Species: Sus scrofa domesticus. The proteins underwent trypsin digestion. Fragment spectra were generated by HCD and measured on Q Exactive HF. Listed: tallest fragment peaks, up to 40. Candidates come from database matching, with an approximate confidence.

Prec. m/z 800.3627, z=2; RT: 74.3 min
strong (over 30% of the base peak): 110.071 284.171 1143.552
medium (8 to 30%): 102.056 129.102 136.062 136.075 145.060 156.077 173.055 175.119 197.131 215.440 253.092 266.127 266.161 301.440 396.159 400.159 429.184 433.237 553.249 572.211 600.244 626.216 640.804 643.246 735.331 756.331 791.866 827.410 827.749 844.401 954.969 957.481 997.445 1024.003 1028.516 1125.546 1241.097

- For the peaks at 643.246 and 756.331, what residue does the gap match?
  Difference 113.085, in line with leucine or isoleucine (L/I) (residue mass 113.084).

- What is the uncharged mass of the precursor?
  The expression (m/z − 1.00728) × 2 evaluates to 1598.711 Da.

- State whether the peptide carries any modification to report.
  Yes. Modification(s): carbamylation on the N-terminus and carbamidomethylation on C8.

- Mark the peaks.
  284.171: y2 | 844.401: y7 | 957.481: y8 | 1028.516: y9 | 1143.552: y10 | 640.804: y11++ | 173.055: b1 | 572.211: b4 | 643.246: b5 | 756.331: b6 | 129.102: y1-H2O | 266.161: y2-H2O | 1125.546: y10-H2O | 145.060: a1 | 429.184: a3 | 253.092: internal-HD | 400.159: internal-FHD | 102.056: imm. E | 110.071: imm. H

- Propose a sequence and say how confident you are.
  - (carb)-EFHDAIEC(cam)TGIHK	0.90